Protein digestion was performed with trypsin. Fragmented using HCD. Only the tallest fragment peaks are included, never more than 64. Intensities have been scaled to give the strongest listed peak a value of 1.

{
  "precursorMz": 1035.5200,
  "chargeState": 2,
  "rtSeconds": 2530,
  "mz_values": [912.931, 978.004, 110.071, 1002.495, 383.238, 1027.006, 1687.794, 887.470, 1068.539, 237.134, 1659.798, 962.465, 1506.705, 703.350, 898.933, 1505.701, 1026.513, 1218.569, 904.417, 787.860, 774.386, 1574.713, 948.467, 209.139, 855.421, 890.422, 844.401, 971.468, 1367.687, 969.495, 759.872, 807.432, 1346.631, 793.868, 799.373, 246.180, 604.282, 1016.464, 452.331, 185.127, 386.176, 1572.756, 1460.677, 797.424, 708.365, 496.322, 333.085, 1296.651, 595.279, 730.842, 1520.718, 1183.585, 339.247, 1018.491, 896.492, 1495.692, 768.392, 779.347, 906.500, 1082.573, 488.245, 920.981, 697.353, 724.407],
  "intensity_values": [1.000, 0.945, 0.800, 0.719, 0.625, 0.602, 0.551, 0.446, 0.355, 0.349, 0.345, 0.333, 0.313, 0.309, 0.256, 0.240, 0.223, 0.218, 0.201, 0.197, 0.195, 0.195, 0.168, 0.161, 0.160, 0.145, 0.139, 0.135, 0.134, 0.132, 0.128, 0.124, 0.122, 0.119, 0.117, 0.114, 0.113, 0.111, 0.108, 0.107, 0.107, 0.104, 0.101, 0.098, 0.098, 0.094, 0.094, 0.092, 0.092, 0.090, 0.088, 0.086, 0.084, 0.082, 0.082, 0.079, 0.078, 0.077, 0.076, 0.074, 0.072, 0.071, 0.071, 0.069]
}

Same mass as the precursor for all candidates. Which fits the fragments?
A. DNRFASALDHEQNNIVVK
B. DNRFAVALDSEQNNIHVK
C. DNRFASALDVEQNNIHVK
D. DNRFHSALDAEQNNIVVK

(B)
Looking at matched b and y ions, we get 7 for A, 25 for B, 18 for C and 6 for D.

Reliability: 0.99
Explained peaks: 110.071 [Imm-H]; 185.127 [int. AL]; 209.139 [int. HV-28]; 237.134 [int. HV]; 246.180 [y_2]; 383.238 [y_3]; 386.176 [b_3]; 496.322 [y_4]; 604.282 [b_5]; 703.350 [b_6]; 724.407 [y_6]; 730.842 [b_13^2]; 774.386 [b_7]; 779.347 [b_14-17^2]; 787.860 [b_14^2]; 844.401 [b_15^2]; 887.470 [b_8]; 904.417 [b_16-17^2]; 912.931 [b_16^2]; 920.981 [y_16^2]; 962.465 [b_17^2]; 969.495 [y_17-17^2]; 978.004 [y_17^2]; 1002.495 [b_9]; 1026.513 [prec-18^2]; 1027.006 [prec-17^2]; 1068.539 [y_9]; 1218.569 [b_11]; 1296.651 [y_11]; 1346.631 [b_12]; 1367.687 [y_12]; 1460.677 [b_13]; 1574.713 [b_14]; 1659.798 [a_15]; 1687.794 [b_15]